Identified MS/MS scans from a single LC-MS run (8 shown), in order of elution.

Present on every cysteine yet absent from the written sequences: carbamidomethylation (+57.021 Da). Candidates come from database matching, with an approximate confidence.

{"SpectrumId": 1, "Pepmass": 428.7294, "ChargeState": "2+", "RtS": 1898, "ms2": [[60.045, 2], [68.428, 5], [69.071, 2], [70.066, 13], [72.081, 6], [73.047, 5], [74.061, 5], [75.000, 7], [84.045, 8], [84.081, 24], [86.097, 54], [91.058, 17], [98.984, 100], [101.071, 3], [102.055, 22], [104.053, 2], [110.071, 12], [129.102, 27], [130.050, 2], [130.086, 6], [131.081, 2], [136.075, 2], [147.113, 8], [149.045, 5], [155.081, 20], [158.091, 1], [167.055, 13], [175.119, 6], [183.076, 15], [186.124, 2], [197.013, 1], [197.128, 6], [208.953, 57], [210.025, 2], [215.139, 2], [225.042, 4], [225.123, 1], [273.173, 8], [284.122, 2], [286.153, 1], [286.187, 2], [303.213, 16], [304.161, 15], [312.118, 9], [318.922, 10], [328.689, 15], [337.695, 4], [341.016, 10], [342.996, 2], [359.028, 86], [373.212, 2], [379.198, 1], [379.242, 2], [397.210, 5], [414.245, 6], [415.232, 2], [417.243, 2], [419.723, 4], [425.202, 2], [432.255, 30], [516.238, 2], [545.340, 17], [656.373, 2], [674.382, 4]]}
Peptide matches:
- [Gln->pyro-Glu]-QAEIERK (prob. 99%)
Modified residues: cyclisation to pyroglutamate on the N-terminus
Error: -0.9 ppm
Bonds covered: 6 of 6
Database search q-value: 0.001
Assigned peaks:
147.11: y1
303.21: y2
432.26: y3
545.34: y4
273.17: y4^2+
674.38: y5
337.70: y5^2+
373.21: y6^2+
183.08: b2
312.12: b3
425.20: b4
129.10: y1-H2O
130.09: y1-NH3
286.19: y2-NH3
414.25: y3-H2O
415.23: y3-NH3
656.37: y5-H2O
328.69: y5-H2O^2+
84.05: a1
155.08: a2
284.12: a3
397.21: a4
419.72: prec-H2O^2+
84.08: imm(K-NH3)
86.10: imm(L/I)
101.07: imm(Q)
102.06: imm(E)

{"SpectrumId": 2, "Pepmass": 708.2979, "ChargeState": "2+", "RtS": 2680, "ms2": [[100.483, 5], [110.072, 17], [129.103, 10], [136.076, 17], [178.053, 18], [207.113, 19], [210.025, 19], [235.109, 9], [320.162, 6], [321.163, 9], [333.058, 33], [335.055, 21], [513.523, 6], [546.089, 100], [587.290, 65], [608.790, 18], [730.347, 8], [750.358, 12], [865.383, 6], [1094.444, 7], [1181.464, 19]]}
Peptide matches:
- YASNDDYPGGSNR (prob. 90%)
Modified residues: none
Error: +4.5 ppm
Bonds covered: 5 of 12
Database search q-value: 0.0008
From protein: Piezo-type mechanosensitive ion channel component (Piezo, M9MSG8)
Assigned peaks:
587.29: y6
750.36: y7
865.38: y8
1094.44: y10
1181.46: y11
235.11: b2
207.11: a2
136.08: imm(Y)

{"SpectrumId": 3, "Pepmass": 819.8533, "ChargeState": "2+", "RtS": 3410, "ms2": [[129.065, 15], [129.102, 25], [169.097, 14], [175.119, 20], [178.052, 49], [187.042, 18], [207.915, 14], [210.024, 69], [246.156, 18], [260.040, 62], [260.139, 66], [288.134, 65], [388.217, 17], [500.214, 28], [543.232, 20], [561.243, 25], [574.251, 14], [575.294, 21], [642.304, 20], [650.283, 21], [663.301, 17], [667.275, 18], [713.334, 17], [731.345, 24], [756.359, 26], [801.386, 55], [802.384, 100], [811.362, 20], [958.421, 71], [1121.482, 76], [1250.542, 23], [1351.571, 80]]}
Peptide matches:
- TWTEYSDGSSHGPSK (prob. 90%)
Modified residues: none
Error: -2.3 ppm
Bonds covered: 5 of 14
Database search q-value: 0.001
From protein: SAXO downstream of blistered (Sdb, A1Z9M5)
Assigned peaks:
388.22: y4
756.36: y8
958.42: y10
1121.48: y11
561.24: y11^2+
1351.57: y13
288.13: b2
129.10: y1-H2O
500.21: b4-H2O
260.14: a2

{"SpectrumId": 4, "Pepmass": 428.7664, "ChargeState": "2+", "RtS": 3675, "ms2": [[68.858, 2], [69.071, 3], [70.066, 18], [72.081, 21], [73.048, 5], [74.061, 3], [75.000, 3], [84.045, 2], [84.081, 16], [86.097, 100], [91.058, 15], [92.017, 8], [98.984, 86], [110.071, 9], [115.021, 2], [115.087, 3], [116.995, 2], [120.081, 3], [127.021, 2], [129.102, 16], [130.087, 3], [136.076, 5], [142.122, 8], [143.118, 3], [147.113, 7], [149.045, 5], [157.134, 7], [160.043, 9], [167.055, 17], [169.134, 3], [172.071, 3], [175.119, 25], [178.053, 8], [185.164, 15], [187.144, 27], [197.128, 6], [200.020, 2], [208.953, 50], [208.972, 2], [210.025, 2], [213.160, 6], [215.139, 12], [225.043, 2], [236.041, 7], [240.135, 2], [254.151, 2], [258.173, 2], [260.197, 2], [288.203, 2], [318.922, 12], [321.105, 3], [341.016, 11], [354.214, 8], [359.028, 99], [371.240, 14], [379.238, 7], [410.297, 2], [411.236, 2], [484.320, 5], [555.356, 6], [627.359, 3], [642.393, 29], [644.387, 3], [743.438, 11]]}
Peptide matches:
- ITSALPVR (prob. 99%)
Modified residues: none
Error: +0.5 ppm
Bonds covered: 6 of 7
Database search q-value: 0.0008
From protein: Puff-specific protein Bx42 (Bx42, P39736)
Assigned peaks:
175.12: y1
371.24: y3
484.32: y4
555.36: y5
642.39: y6
743.44: y7
215.14: b2
354.21: y3-NH3
197.13: b2-H2O
187.14: a2
70.07: imm(P)
72.08: imm(V)
74.06: imm(T)
86.10: imm(L/I)

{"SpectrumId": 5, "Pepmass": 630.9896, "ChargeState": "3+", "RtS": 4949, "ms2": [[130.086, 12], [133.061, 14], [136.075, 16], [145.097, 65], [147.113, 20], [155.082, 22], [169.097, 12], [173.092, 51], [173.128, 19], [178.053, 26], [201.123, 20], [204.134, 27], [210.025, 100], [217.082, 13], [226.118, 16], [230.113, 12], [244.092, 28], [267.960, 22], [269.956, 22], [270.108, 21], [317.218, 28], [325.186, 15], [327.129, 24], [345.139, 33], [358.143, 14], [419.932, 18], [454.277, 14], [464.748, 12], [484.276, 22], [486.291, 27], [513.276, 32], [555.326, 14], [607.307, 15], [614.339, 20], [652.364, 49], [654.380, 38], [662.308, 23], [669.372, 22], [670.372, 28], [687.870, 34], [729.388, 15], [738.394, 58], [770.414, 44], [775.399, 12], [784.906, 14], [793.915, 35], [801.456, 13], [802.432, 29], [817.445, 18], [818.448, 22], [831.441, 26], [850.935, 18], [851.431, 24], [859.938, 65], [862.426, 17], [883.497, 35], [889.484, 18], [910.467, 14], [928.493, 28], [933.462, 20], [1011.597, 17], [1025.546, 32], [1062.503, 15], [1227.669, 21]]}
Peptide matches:
- ATDQTFSEKLTNTHLGK (prob. 99%)
Modified residues: none
Error: -0.7 ppm
Bonds covered: 15 of 16
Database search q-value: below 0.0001
Assigned peaks:
147.11: y1
204.13: y2
317.22: y3
454.28: y4
555.33: y5
669.37: y6
770.41: y7
883.50: y8
1011.60: y9
1227.67: y11
614.34: y11^2+
687.87: y12^2+
738.39: y13^2+
802.43: y14^2+
859.94: y15^2+
910.47: y16^2+
607.31: y16^3+
173.09: b2
130.09: y1-NH3
729.39: y13-H2O^2+
793.92: y14-NH3^2+
850.94: y15-H2O^2+
851.43: y15-NH3^2+
155.08: b2-H2O
270.11: b3-H2O
145.10: a2
217.08: TD internal
230.11: QT internal
244.09: DQ internal
327.13: TDQ-H2O internal
345.14: TDQ internal

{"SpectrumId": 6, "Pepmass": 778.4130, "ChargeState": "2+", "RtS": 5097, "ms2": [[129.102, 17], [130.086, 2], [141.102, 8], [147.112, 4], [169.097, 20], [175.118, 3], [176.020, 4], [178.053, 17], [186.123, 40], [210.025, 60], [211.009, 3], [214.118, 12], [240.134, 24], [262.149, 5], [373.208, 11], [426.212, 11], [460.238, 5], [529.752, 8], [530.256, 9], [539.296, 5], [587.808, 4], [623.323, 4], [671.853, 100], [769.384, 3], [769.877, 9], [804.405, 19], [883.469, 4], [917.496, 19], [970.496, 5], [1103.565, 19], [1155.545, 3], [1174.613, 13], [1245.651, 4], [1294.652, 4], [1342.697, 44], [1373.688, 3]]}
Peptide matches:
- NVPAAWLSEKSPEK (prob. 99%)
Modified residues: none
Error: +4.7 ppm
Bonds covered: 9 of 13
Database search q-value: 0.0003
From protein: Exocyst complex component 1 (Sec3, Q9VVG4)
Assigned peaks:
147.11: y1
373.21: y3
460.24: y4
804.41: y7
917.50: y8
1103.57: y9
1174.61: y10
587.81: y10^2+
1245.65: y11
623.32: y11^2+
1342.70: y12
671.85: y12^2+
214.12: b2
129.10: y1-H2O
130.09: y1-NH3
186.12: a2
141.10: PA-CO internal
169.10: PA internal
240.13: PAA internal
426.21: PAAW internal
539.30: PAAWL internal

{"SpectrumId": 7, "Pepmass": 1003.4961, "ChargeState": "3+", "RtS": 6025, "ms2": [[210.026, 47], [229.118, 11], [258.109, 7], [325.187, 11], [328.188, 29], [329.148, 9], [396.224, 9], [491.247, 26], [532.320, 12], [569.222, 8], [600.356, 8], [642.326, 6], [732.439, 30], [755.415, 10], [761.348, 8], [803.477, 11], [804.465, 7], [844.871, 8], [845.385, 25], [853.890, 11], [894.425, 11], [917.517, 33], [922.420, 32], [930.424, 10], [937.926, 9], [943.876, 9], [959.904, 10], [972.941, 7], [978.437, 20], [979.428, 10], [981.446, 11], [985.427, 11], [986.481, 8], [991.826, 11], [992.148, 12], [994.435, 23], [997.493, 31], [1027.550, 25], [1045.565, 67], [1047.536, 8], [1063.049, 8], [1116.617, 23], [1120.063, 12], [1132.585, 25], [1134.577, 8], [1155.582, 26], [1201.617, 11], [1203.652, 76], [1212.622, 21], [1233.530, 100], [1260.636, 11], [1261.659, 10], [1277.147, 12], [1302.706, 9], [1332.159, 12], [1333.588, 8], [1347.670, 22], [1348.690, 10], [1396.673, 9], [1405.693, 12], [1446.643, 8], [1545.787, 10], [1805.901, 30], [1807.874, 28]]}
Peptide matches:
- QAEQELADAHEQLNEVSAQNASISAAKR (prob. 90%)
Modified residues: none
Error: +2.3 ppm
Bonds covered: 12 of 27
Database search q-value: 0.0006
Assigned peaks:
532.32: y5
732.44: y7
803.48: y8
917.52: y9
1045.57: y10
1116.62: y11
1203.65: y12
1302.71: y13
1545.79: y15
1120.06: y21^2+
1155.58: y22^2+
329.15: b3
853.89: b15^2+
1332.16: y25-NH3^2+
1396.67: y26-NH3^2+
569.22: b5-NH3
1333.59: b12-NH3
1446.64: b13-NH3
844.87: b15-H2O^2+
845.39: b15-NH3^2+
894.43: b16-H2O^2+
937.93: b17-H2O^2+
997.49: prec-H2O^3+
229.12: EV internal
258.11: EQ internal

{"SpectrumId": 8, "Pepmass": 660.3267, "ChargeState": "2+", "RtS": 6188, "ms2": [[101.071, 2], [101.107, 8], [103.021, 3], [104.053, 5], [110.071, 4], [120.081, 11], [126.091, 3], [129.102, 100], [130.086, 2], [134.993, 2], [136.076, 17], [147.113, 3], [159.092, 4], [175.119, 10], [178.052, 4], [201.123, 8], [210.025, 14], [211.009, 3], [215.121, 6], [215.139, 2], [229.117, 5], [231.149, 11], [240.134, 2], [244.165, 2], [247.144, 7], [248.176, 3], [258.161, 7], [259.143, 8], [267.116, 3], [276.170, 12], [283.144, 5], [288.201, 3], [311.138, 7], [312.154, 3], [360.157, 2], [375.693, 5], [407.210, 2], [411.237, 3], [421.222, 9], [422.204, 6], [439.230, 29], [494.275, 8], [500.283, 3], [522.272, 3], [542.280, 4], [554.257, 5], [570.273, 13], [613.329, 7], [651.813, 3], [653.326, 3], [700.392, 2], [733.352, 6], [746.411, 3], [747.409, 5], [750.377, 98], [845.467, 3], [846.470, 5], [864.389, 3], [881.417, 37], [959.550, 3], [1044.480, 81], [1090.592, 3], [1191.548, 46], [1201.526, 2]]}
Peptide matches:
- KFYMPVDYTR (prob. 99%)
Modified residues: none
Error: +0.6 ppm
Bonds covered: 9 of 9
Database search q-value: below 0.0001
Assigned peaks:
175.12: y1
554.26: y4
653.33: y5
750.38: y6
375.69: y6^2+
1191.55: y9
276.17: b2
439.23: b3
570.27: b4
881.42: b7
1044.48: b8
733.35: y6-NH3
258.16: b2-H2O
259.14: b2-NH3
421.22: b3-H2O
422.20: b3-NH3
864.39: b7-NH3
101.11: a1
248.18: a2
411.24: a3
542.28: a4
651.81: prec-NH3^2+
283.14: FY-CO internal
311.14: FY internal
312.15: PVD internal
104.05: imm(M)
120.08: imm(F)
136.08: imm(Y)

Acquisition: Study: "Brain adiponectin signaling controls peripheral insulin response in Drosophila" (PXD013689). The sample originates from Drosophila melanogaster. Anti-Myc µMACS immunoprecipitation from whole larval lysate, SDS elution, trypsin digestion, nanoLC-MS/MS on EASY-nLC 1000 with Q Exactive Plus; Mascot/Proline identification, spectral-count quantification with an edgeR negative-binomial test. Conditions of this sample: material: whole larvae lysate; extract: anti-Myc immunoprecipitation. The proteins had been digested by trypsin.